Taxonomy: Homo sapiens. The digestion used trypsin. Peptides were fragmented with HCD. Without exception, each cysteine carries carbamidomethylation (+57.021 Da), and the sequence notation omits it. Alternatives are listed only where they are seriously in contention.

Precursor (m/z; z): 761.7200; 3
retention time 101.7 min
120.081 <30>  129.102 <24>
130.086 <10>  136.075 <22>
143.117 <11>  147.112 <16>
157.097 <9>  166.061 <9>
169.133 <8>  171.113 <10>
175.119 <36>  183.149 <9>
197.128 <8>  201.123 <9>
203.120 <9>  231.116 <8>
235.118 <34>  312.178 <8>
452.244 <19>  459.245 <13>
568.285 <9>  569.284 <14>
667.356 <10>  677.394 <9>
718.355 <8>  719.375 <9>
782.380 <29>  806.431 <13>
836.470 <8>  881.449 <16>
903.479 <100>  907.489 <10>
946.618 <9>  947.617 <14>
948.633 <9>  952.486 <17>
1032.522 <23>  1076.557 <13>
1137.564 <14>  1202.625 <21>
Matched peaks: 175.119 -> y(1) | 312.178 -> y(2) | 459.245 -> y(3) | 806.431 -> y(6) | 903.479 -> y(7) | 452.244 -> y(7)++ | 1032.522 -> y(8) | 1202.625 -> y(10) | 235.118 -> b(2) | 568.285 -> b(5) | 667.356 -> b(6) | 782.380 -> b(7) | 881.449 -> b(8) | 952.486 -> b(9) | 1137.564 -> b(11) | 569.284 -> b(11)++ | 129.102 -> int. GV-CO | 143.117 -> int. LG-CO | 157.097 -> int. GV | 171.113 -> int. LG | 120.081 -> imm F | 136.075 -> imm Y
Candidate peptides:
#1 PHYLGVDVAQGLEPSFLFHR selected as M+1	more likely than not
#2 PHYLGVDVAQ(+0.98)GLEPSFLFHR	less likely
The extra dalton could be deamidation or an isotope peak.
From protein: WD repeat-containing protein 62 (WDR62, O43379); Protein's organism: Homo sapiens